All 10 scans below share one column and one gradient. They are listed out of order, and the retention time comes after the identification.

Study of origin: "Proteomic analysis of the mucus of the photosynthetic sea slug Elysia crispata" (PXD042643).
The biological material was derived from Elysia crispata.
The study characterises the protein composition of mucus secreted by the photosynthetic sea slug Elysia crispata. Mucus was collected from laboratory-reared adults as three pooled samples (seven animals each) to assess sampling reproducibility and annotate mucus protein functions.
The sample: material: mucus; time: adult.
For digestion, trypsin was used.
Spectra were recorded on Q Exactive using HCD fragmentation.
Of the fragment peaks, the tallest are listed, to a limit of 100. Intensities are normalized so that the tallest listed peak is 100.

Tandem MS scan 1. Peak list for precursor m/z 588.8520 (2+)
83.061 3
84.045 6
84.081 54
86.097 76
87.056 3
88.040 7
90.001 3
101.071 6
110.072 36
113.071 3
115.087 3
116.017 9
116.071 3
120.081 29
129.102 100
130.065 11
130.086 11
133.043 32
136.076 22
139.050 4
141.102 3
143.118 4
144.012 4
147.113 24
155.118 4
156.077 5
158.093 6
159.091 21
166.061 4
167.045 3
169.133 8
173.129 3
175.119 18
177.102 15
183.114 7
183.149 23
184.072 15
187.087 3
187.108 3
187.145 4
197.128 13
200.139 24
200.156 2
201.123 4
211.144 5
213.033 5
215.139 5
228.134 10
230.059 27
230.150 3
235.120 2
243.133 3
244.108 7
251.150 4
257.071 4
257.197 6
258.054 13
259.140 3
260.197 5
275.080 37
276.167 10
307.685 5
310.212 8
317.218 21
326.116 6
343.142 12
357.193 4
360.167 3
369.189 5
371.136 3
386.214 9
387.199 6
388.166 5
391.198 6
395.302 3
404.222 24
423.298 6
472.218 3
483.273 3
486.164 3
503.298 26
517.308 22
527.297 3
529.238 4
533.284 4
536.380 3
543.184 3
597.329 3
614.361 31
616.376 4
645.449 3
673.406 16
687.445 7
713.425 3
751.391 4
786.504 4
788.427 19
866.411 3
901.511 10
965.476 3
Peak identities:
* 147.113 = y1
* 260.197 = y2
* 317.218 = y3
* 687.445 = y7
* 786.504 = y8
* 228.134 = b2
* 391.198 = b3
* 129.102 = y1-H2O
* 130.086 = y1-NH3
* 87.056 = a1
* 200.139 = a2
* 84.081 = K-NH3 immonium
* 86.097 = L/I immonium
* 136.076 = Y immonium
Candidates, best first: {"NLYVIAVSGIK": "confident"}
Recorded at 54.0 min

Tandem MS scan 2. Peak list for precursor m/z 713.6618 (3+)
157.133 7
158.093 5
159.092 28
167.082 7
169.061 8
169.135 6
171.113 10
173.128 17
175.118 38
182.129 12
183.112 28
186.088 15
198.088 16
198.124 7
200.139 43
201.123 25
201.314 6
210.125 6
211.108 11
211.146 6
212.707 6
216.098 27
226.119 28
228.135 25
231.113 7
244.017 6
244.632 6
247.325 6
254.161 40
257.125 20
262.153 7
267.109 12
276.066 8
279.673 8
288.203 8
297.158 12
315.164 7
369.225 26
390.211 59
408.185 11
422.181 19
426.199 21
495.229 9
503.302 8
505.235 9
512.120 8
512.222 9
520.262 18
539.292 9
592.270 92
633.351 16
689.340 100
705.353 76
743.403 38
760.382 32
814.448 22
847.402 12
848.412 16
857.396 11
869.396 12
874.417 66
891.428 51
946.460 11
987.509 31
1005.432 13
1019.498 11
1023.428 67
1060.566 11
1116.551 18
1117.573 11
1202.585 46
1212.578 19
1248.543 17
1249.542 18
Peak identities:
* 175.118 = y1
* 262.153 = y2
* 390.211 = y4
* 505.235 = y5
* 592.270 = y6
* 705.353 = y7
* 891.428 = y8
* 1019.498 = y9
* 1116.551 = y10
* 254.161 = b2
* 520.262 = b4
* 633.351 = b5
* 1023.428 = b8
* 512.222 = b8²⁺
* 1248.543 = b10
* 158.093 = y1-NH3
* 874.417 = y8-NH3
* 1005.432 = b8-H2O
* 173.128 = internal-IS-CO
* 183.112 = internal-IS-H2O
* 198.088 = internal-GAS-H2O
* 198.124 = internal-PQ-CO
* 201.123 = internal-IS
* 216.098 = internal-GAS
* 226.119 = internal-PQ
* 267.109 = internal-HE
* 276.066 = internal-C[+57.0215]D
* 159.092 = W immonium
* 1249.542 = b10+i
Candidates, best first: {"RPHEIC[+57.0215]DDPQWISDGASR": "confident"}
Recorded at 30.6 min

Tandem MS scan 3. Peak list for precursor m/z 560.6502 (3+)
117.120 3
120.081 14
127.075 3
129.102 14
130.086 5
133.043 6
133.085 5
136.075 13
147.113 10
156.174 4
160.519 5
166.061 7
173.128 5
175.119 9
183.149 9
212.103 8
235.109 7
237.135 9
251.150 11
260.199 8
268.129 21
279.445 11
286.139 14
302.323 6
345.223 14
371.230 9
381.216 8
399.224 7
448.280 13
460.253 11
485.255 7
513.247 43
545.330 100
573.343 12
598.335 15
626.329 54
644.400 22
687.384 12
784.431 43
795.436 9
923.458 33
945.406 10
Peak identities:
* 147.113 = y1
* 260.199 = y2
* 448.280 = y4
* 545.330 = y5
* 644.400 = y6
* 513.247 = b4
* 626.329 = b5
* 923.458 = b8
* 129.102 = y1-H2O
* 130.086 = y1-NH3
* 235.109 = a2
* 485.255 = a4
* 598.335 = a5
* 251.150 = internal-LH
* 268.129 = internal-PST-H2O
* 286.139 = internal-PST
* 399.224 = internal-PSTL
* 120.081 = F immonium
Candidates, best first: {"DFLHLPAEIVPSTLK": "confident"}
Recorded at 72.3 min

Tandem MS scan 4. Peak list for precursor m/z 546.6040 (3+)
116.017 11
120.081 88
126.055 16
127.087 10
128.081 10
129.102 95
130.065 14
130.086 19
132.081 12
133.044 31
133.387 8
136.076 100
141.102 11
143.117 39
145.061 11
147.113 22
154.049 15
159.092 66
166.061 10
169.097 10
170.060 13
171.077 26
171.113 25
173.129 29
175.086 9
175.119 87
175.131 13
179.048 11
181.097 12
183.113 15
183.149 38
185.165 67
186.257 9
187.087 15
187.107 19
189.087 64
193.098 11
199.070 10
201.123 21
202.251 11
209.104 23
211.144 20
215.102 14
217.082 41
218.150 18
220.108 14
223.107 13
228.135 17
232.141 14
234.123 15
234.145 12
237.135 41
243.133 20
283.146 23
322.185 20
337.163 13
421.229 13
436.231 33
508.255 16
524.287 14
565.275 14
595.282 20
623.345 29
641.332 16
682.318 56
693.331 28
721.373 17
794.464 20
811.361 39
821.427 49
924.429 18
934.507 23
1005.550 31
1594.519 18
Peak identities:
* 175.119 = y1
* 436.231 = y3
* 565.275 = y4
* 693.331 = y5
* 821.427 = y6
* 934.507 = y7
* 1005.550 = y8
* 217.082 = b2
* 199.070 = b2-H2O
* 189.087 = a2
* 120.081 = F immonium
Candidates, best first: {"SEVDMAAIKQEFNR": "confident"}
Recorded at 44.6 min

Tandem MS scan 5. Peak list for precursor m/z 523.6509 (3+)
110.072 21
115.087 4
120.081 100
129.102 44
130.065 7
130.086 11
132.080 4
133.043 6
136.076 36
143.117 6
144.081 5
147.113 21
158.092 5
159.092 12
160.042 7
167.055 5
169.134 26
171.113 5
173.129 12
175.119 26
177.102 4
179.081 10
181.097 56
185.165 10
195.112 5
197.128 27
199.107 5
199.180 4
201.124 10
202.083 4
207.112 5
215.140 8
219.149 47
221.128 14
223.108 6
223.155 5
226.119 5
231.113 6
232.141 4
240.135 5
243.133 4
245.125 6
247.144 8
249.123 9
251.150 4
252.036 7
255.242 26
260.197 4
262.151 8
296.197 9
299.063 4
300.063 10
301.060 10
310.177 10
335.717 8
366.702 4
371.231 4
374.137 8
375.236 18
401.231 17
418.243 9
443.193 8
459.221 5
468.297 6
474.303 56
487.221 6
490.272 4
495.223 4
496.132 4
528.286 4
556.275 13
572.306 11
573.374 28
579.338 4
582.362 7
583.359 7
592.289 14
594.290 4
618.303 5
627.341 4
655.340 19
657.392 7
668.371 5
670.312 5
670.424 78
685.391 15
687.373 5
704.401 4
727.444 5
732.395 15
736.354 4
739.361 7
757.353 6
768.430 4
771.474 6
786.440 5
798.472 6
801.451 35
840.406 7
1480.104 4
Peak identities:
* 175.119 = y1
* 262.151 = y2
* 375.236 = y3
* 474.303 = y4
* 573.374 = y5
* 670.424 = y6
* 335.717 = y6²⁺
* 771.474 = y7
* 202.083 = b2
* 459.221 = b4
* 572.306 = b5
* 685.391 = b6
* 798.472 = b7
* 158.092 = y1-NH3
* 245.125 = y2-NH3
* 668.371 = b6-NH3
* 490.272 = b9-NH3²⁺
* 657.392 = a6
* 296.197 = internal-PVV
* 371.231 = internal-KEL
Candidates, best first: {"SNKELLLTPVVISR": "confident"}
Recorded at 45.0 min

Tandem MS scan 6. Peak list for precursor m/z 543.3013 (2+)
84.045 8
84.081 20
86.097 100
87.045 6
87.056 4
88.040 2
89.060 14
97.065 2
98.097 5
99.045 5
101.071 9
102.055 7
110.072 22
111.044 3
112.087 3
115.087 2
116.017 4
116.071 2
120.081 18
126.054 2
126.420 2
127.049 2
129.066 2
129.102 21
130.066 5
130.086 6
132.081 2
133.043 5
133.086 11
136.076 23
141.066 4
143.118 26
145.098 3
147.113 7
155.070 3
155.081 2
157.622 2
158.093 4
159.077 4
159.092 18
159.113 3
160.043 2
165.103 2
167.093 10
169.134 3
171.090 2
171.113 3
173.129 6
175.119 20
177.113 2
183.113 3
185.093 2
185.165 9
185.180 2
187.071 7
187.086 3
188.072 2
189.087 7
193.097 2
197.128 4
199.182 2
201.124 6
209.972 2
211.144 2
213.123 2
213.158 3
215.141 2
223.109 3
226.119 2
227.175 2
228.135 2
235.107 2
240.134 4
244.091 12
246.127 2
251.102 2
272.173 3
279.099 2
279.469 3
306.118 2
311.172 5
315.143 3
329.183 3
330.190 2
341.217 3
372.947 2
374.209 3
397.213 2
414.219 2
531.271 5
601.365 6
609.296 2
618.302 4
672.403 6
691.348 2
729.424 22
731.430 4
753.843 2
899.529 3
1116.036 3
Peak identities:
* 175.119 = y1
* 601.365 = y5
* 672.403 = y6
* 729.424 = y7
* 899.529 = y9
* 187.071 = b2
* 244.091 = b3
* 158.093 = y1-NH3
* 159.077 = a2
* 228.135 = internal-GLG
* 84.045 = E-H2O immonium
* 86.097 = L/I immonium
* 88.040 = D immonium
* 102.055 = E immonium
* 112.087 = R-NH3 immonium
Candidates, best first: {"ADGLGAAELLR": "confident"}
Recorded at 43.7 min

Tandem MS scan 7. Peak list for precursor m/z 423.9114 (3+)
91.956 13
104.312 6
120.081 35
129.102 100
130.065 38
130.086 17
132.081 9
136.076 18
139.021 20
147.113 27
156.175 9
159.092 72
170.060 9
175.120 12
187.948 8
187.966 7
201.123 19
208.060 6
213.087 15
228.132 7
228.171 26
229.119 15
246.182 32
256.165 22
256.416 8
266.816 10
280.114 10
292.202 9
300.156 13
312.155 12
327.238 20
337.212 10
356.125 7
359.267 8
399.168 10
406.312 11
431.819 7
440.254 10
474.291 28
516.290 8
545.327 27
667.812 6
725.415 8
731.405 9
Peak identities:
* 147.113 = y1
* 246.182 = y2
* 359.267 = y3
* 474.291 = y4
* 545.327 = y5
* 731.405 = y6
* 228.171 = b2
* 327.238 = b3
* 129.102 = y1-H2O
* 130.086 = y1-NH3
* 300.156 = internal-ADI
* 312.155 = internal-VPD
* 399.168 = internal-PDW
* 159.092 = W immonium
Candidates, best first: {"VKVPDWADIVK": "confident"}
Recorded at 52.3 min

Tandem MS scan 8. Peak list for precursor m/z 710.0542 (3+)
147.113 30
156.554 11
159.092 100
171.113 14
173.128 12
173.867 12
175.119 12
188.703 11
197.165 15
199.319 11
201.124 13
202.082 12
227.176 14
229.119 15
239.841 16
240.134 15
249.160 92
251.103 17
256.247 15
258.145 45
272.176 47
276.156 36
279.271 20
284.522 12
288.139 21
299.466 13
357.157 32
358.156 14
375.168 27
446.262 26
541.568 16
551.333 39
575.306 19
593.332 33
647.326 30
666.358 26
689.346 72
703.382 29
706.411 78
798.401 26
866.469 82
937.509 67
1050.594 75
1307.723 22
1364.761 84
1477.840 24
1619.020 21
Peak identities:
* 147.113 = y1
* 551.333 = y4
* 666.358 = y5
* 866.469 = y7
* 937.509 = y8
* 1050.594 = y9
* 1307.723 = y12
* 1364.761 = y13
* 1477.840 = y14
* 249.160 = a2
* 171.113 = internal-IG
* 173.128 = internal-SI-CO
* 201.124 = internal-SI
* 202.082 = internal-GGS
* 227.176 = internal-IL
* 229.119 = internal-LD
* 240.134 = internal-GSI-H2O
* 251.103 = internal-YS
* 258.145 = internal-GSI
* 357.157 = internal-STW-H2O
* 375.168 = internal-STW
* 159.092 = W immonium
Candidates, best first: {"LYSTWIGGSILASLDTFRK": "confident"}
Recorded at 81.4 min

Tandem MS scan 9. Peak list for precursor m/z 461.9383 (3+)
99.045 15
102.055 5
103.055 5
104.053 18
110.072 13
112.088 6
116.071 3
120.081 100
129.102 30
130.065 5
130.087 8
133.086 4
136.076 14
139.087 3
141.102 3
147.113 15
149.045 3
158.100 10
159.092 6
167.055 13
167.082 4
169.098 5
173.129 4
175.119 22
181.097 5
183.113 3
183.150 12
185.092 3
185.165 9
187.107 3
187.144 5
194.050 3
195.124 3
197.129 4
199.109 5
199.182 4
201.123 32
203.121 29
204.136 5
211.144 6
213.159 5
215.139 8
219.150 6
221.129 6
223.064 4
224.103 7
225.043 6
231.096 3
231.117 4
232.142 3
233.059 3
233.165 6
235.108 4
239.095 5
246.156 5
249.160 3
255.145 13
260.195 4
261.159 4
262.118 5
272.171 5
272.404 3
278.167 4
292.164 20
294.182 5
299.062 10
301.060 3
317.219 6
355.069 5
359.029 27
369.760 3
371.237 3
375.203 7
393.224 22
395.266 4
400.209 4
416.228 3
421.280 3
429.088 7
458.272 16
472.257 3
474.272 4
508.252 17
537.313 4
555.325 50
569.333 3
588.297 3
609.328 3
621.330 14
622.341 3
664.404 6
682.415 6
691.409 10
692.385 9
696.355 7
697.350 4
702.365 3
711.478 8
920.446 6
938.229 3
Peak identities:
* 175.119 = y1
* 272.171 = y2
* 371.237 = y3
* 458.272 = y4
* 555.325 = y5
* 278.167 = y5²⁺
* 569.333 = b5
* 682.415 = b6
* 255.145 = y2-NH3
* 221.129 = y4-NH3²⁺
* 537.313 = y5-H2O
* 664.404 = b6-H2O
* 102.055 = a1
* 215.139 = a2
* 112.088 = R-NH3 immonium
* 120.081 = F immonium
Candidates, best first: {"ELKPTIFPSVPR": "confident"}
Recorded at 42.6 min

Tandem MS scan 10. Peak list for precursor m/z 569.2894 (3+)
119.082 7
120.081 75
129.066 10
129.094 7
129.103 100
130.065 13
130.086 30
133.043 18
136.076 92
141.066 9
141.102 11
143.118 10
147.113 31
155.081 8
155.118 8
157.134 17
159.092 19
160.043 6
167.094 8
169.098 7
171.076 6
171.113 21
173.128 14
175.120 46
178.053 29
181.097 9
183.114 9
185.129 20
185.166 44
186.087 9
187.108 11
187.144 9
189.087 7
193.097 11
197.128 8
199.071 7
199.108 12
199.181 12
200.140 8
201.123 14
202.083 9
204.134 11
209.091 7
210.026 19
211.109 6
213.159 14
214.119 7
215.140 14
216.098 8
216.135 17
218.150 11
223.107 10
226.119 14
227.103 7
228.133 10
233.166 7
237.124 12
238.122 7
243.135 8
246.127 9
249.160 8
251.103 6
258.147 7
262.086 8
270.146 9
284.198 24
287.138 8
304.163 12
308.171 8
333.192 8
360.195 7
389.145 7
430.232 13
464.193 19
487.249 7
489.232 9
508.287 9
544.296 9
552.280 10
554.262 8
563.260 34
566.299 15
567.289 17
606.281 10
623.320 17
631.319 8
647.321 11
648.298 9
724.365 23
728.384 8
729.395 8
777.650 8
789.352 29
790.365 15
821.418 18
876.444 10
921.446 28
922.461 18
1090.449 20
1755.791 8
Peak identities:
* 147.113 = y1
* 218.150 = y2
* 552.280 = y5
* 623.320 = y6
* 724.365 = y7
* 821.418 = y8
* 922.461 = y9
* 171.113 = b2
* 308.171 = b3
* 508.287 = b5
* 129.103 = y1-H2O
* 130.086 = y1-NH3
* 200.140 = y2-H2O
* 201.123 = y2-NH3
* 258.147 = y3-NH3
* 143.118 = a2
* 270.146 = internal-PTA
* 120.081 = F immonium
* 136.076 = Y immonium
Candidates, best first: {"IGHTVFETPTAYNGAK": "confident"}
Recorded at 31.3 min